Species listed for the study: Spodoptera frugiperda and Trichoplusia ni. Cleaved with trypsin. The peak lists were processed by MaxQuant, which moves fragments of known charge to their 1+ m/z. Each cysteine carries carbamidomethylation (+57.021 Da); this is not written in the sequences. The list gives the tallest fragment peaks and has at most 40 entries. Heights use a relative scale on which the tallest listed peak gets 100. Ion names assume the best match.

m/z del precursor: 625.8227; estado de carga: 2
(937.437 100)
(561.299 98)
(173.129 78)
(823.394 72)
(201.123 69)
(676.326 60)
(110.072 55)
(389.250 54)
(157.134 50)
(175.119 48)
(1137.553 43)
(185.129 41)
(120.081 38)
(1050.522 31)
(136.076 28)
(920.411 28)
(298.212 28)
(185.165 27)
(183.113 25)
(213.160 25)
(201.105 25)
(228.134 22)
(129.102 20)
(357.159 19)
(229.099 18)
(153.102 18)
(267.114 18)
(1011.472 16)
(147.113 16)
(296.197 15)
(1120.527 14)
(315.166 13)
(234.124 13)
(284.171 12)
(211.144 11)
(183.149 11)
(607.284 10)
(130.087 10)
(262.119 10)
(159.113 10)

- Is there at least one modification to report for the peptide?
  Modifications to report: none.

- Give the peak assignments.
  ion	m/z
Imm-F	120.081
a2	173.129
y1	175.119
b2-18	183.113
b2	201.123
internal IN	228.134
internal NF-28	234.124
internal NF	262.119
b3-18	296.197
internal SIN	315.166
y3	389.250
y5	561.299
y6	676.326
y7	823.394
y8-17	920.411
y8	937.437
y9	1050.522
y10-17	1120.527
y10	1137.553

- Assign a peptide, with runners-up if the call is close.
  ISINFDGDLTR
Assignment confidence: 99%
Runners-up: none close

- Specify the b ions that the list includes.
  b2.

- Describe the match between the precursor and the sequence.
  Computed m/z 625.8224, giving +0.5 ppm error.

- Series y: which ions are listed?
  y1, y3, y5, y6, y7, y8, y9 and y10.

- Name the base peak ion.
  The signal at m/z 937.437 is annotated y8: the last 8 residues (NFDGDLTR), charge 1+.